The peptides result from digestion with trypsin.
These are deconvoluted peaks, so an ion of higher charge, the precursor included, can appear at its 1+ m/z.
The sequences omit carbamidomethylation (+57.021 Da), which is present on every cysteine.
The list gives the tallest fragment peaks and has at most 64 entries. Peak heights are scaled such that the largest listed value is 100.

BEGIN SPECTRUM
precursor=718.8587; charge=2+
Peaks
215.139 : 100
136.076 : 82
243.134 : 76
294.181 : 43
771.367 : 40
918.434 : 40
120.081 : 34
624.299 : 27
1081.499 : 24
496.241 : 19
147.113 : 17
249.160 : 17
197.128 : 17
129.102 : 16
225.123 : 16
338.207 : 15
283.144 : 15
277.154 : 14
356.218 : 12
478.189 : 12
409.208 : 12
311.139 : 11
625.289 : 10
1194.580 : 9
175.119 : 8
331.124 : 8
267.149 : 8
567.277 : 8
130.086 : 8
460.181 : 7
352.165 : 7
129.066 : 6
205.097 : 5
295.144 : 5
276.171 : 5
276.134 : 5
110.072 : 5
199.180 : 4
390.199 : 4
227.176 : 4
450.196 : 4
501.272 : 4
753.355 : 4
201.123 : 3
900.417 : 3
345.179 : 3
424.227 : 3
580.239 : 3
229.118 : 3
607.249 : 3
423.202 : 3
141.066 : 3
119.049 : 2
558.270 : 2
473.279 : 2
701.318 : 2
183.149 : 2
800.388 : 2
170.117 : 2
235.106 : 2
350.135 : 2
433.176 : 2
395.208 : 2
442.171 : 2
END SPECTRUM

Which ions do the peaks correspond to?
| m/z | ion |
|---|---|
| 147.11 | y1 +K |
| 294.18 | y2 +F |
| 409.21 | y3 +D |
| 496.24 | y4 +S |
| 567.28 | y5 +A |
| 624.30 | y6 +G |
| 771.37 | y7 +F |
| 918.43 | y8 +F |
| 1081.50 | y9 +Y |
| 1194.58 | y10 +L |
| 243.13 | b2 +EL |
| 356.22 | b3 +L |
| 129.10 | y1-H2O |
| 130.09 | y1-NH3 |
| 276.17 | y2-H2O |
| 277.15 | y2-NH3 |
| 753.36 | y7-H2O |
| 900.42 | y8-H2O |
| 225.12 | b2-H2O |
| 338.21 | b3-H2O |
| 501.27 | b4-H2O |
| 215.14 | a2 |
| 129.07 | int(GA) |
| 199.18 | int(LL-CO) |
| 205.10 | int(FG) |
| 227.18 | int(LL) |
| 267.15 | int(FF-CO) |
| 276.13 | int(FGA) |
| 283.14 | int(YF-CO) |
| 295.14 | int(FF) |
| 311.14 | int(YF) |
| 331.12 | int(GASD) |
| 350.14 | int(SDF) |
| 352.17 | int(FFG) |
| 423.20 | int(FFGA) |
| 120.08 | imm. F |
| 136.08 | imm. Y |

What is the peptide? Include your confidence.
ELLYFFGASDFK
Chance of being right: 0.99